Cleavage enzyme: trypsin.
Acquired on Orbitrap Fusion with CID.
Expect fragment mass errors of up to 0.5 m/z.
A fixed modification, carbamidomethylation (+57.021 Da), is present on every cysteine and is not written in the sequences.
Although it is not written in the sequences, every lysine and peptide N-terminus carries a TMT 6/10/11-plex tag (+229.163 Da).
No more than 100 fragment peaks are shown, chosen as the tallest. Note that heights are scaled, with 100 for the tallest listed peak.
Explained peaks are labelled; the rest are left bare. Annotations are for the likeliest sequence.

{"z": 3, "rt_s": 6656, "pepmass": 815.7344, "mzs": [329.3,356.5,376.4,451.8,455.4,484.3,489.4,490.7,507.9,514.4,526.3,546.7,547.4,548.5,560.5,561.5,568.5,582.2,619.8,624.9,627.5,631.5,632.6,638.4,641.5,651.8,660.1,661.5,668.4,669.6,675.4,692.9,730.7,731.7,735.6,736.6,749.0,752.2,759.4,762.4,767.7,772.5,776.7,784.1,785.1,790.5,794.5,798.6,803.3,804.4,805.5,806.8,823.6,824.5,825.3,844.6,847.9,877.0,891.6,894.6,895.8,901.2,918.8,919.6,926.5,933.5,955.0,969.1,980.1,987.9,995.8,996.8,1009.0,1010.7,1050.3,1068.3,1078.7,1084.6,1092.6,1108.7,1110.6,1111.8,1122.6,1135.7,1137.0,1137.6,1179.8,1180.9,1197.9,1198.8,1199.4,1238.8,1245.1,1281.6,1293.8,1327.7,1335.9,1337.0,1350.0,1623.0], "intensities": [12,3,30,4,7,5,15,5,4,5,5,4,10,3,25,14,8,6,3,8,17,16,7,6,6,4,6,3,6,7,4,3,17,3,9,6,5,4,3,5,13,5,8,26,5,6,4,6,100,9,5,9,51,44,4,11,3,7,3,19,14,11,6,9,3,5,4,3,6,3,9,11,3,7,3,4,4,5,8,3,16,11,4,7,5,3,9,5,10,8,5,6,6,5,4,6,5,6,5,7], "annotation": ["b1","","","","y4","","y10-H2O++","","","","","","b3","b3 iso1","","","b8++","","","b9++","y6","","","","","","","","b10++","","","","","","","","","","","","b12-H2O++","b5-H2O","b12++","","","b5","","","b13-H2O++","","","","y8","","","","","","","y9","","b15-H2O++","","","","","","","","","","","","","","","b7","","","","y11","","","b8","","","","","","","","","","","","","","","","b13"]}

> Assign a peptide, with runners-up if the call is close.
VFAENQCGLSDTAPVTADLAH
Chance of being right: 99%

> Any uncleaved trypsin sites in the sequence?
None were missed.

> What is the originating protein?
Myosin-binding protein H-like (Mybphl, Q5FW53), residues 220 to 240.

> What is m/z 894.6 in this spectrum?
The ion observed at m/z 894.6 is y9. It represents the last 9 residues (APVTADLAH), charge 1+.